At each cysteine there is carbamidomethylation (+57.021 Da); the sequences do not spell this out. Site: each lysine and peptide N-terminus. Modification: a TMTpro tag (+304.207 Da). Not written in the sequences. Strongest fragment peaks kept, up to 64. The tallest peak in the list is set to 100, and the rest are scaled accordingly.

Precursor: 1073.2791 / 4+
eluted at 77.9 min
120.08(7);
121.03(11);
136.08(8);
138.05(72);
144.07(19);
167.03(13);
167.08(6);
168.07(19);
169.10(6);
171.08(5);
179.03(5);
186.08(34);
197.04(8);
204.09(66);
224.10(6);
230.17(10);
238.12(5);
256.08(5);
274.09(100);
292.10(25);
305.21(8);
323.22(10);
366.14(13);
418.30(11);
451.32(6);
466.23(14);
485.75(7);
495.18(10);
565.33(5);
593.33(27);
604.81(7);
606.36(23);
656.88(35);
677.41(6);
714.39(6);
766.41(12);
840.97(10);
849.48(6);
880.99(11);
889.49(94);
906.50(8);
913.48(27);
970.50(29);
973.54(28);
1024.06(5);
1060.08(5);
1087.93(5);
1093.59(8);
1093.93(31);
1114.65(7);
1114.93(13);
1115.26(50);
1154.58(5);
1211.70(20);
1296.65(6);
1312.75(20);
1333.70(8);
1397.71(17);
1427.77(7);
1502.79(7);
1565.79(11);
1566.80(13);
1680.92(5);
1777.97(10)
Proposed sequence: IM(+15.99)NSFGPSAATPAPPGVDTPPPSRPEK + O-linked sugar of composition HexNAc1Hex1NeuAc2 (+947.323 Da) (site open), good, 90%
Labelled peaks:
120.08(7) (Imm-F);
121.03(11) (unassigned);
136.08(8) (unassigned);
138.05(72) (oxonium HexNAc fragment);
144.07(19) (oxonium HexNAc fragment);
167.03(13) (unassigned);
167.08(6) (unassigned);
168.07(19) (oxonium HexNAc-2H2O);
169.10(6) (PA internal);
171.08(5) (unassigned);
179.03(5) (unassigned);
186.08(34) (oxonium HexNAc-H2O);
197.04(8) (unassigned);
204.09(66) (oxonium HexNAc);
224.10(6) (unassigned);
230.17(10) (unassigned);
238.12(5) (unassigned);
256.08(5) (unassigned);
274.09(100) (oxonium NeuAc-H2O);
292.10(25) (oxonium NeuAc);
305.21(8) (cleaved tag);
323.22(10) (unassigned);
366.14(13) (oxonium HexHexNAc);
418.30(11) (b1);
451.32(6) (y1);
466.23(14) (PPGVD internal);
485.75(7) (unassigned);
495.18(10) (unassigned);
565.33(5) (b2);
593.33(27) (y14 3+);
604.81(7) (unassigned);
606.36(23) (y8 2+);
656.88(35) (y9 2+);
677.41(6) (y3);
714.39(6) (y10 2+);
766.41(12) (b4);
840.97(10) (y13 2+);
849.48(6) (b5-CH4SO);
880.99(11) (y14-NH3 2+);
889.49(94) (y14 2+);
906.50(8) (b6-CH4SO);
913.48(27) (b5);
970.50(29) (b6);
973.54(28) (y16 2+);
1024.06(5) (y17 2+);
1060.08(5) (unassigned);
1087.93(5) (unassigned);
1093.59(8) (unassigned);
1093.93(31) (unassigned);
1114.65(7) (y7);
1114.93(13) (Y0 3+);
1115.26(50) (unassigned);
1154.58(5) (b8);
1211.70(20) (y8);
1296.65(6) (b10);
1312.75(20) (y9);
1333.70(8) (b11-CH4SO);
1397.71(17) (b11);
1427.77(7) (y10);
1502.79(7) (unassigned);
1565.79(11) (b13);
1566.80(13) (b13 13C);
1680.92(5) (y13);
1777.97(10) (y14)

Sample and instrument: Sampled organism(s): Homo sapiens. Peptides were produced with trypsin as the protease. Fragment spectra were generated by HCD and measured on Orbitrap Exploris 480.